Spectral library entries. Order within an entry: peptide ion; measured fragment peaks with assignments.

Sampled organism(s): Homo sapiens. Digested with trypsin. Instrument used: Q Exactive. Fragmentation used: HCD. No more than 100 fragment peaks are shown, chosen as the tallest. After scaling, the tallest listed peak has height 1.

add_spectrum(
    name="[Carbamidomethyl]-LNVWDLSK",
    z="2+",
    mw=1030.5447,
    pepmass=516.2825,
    data={
    143.118: (1.000, "a1"),
    648.336: (0.287, "y5"),
    285.156: (0.238, "b2"),
    861.446: (0.211, "y7"),
    747.404: (0.206, "y6"),
    462.256: (0.203, "y4"),
    198.124: 0.194,
    234.145: (0.157, "y2"),
    240.135: 0.153,
    347.229: (0.150, "y3"),
    844.422: (0.114, "y7-NH3"),
    401.182: (0.086, "internal-VWD"),
    147.113: (0.074, "y1"),
    480.261: 0.070,
    302.114: (0.053, "internal-WD"),
    214.119: (0.052, "internal-NV"),
    186.124: (0.044, "internal-NV-CO"),
    384.224: (0.042, "b3"),
    212.139: 0.041,
    216.134: (0.035, "y2-H2O"),
    159.092: (0.032, "W immonium"),
    129.102: (0.032, "y1-H2O"),
    130.086: (0.032, "y1-NH3"),
    257.161: (0.031, "a2"),
    120.082: 0.029,
    211.108: 0.028,
    117.019: 0.028,
    294.181: 0.027,
    498.202: 0.027,
    856.418: 0.026,
    415.197: (0.024, "internal-WDL"),
    286.156: (0.023, "internal-VW"),
    486.267: 0.021,
    133.087: 0.020,
    611.284: 0.020,
    201.124: (0.020, "internal-LS"),
    175.118: 0.018,
    383.177: 0.018,
    631.312: (0.018, "y5-NH3"),
    229.118: (0.018, "internal-DL"),
    628.315: 0.018,
    339.204: 0.018,
    444.242: (0.017, "y4-H2O"),
    136.076: 0.017,
    685.331: (0.017, "b5"),
    268.131: (0.017, "b2-NH3"),
    184.145: 0.016,
    484.219: 0.016,
    268.083: 0.016,
    329.218: (0.015, "y3-H2O"),
    282.181: 0.015,
    404.848: 0.015,
    156.078: 0.015,
    280.400: 0.014,
    232.587: 0.014,
    434.198: 0.014,
    364.578: 0.013,
    155.118: 0.012,
    187.109: 0.012
}
)
Confidence in the match: 0.85

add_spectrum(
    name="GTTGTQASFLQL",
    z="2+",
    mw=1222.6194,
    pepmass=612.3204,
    data={
    242.150: (1.000, "y2-H2O"),
    243.134: (0.567, "y2-NH3"),
    120.081: (0.439, "F immonium"),
    833.380: (0.321, "b9-H2O"),
    132.102: (0.312, "y1"),
    260.161: (0.309, "y2"),
    815.370: 0.210,
    197.129: 0.190,
    357.068: 0.173,
    686.311: (0.155, "b8-H2O"),
    242.115: (0.142, "b3-H2O"),
    159.077: (0.127, "b2"),
    851.391: (0.123, "b9"),
    668.300: 0.115,
    816.364: 0.112,
    235.108: (0.109, "internal-SF"),
    355.070: 0.108,
    528.242: (0.104, "b6-H2O"),
    946.465: (0.102, "b10-H2O"),
    233.165: 0.100,
    356.219: (0.098, "y3-NH3"),
    599.279: (0.095, "b7-H2O"),
    288.135: (0.087, "internal-ASF-H2O"),
    400.183: (0.086, "b5-H2O"),
    306.145: (0.082, "internal-ASF"),
    675.310: 0.076,
    510.232: 0.072,
    797.356: 0.069,
    131.118: 0.068,
    581.268: 0.068,
    798.350: 0.067,
    225.124: 0.064,
    928.455: 0.064,
    617.287: (0.061, "b7"),
    348.193: (0.060, "internal-SFL"),
    419.231: (0.059, "internal-ASFL"),
    370.174: 0.058,
    704.319: (0.057, "b8"),
    207.113: (0.056, "internal-SF-CO"),
    459.222: 0.055,
    693.319: 0.054,
    287.135: (0.053, "internal-GTQ"),
    650.288: 0.053,
    244.166: 0.053,
    382.172: 0.052,
    417.191: 0.052,
    131.082: (0.051, "a2"),
    373.245: (0.051, "y3"),
    299.136: (0.051, "b4-H2O"),
    269.125: (0.051, "internal-GTQ-H2O"),
    788.383: 0.047,
    511.216: 0.047,
    358.173: (0.046, "internal-GTQA"),
    325.649: 0.046,
    388.183: (0.045, "internal-TGTQ"),
    141.066: (0.044, "b2-H2O"),
    547.286: 0.043,
    546.253: (0.043, "b6"),
    389.227: 0.041,
    224.102: 0.041,
    669.291: 0.039,
    399.180: 0.038,
    334.652: 0.038,
    789.363: 0.038,
    527.290: 0.037,
    185.093: 0.036,
    964.483: (0.036, "b10"),
    343.659: 0.035,
    476.252: (0.035, "internal-SFLQ"),
    806.400: 0.034,
    239.095: 0.034,
    441.209: 0.033,
    408.189: 0.033,
    657.310: 0.033,
    230.114: (0.032, "internal-TQ"),
    200.104: (0.031, "internal-QA"),
    574.264: 0.030,
    260.127: (0.029, "b3"),
    214.119: 0.029,
    910.444: 0.029,
    175.120: 0.028,
    582.261: 0.028,
    642.311: 0.028,
    371.171: 0.028,
    427.198: 0.027,
    780.347: 0.027,
    281.126: 0.027,
    391.237: 0.026,
    600.270: 0.026,
    771.363: 0.026,
    911.433: 0.026,
    212.103: (0.025, "internal-TQ-H2O"),
    196.109: 0.025,
    727.320: 0.025,
    343.162: 0.025,
    753.341: 0.025,
    424.184: 0.025,
    493.206: 0.024,
    530.264: 0.024,
    287.008: 0.024
}
)
Confidence in the match: 0.99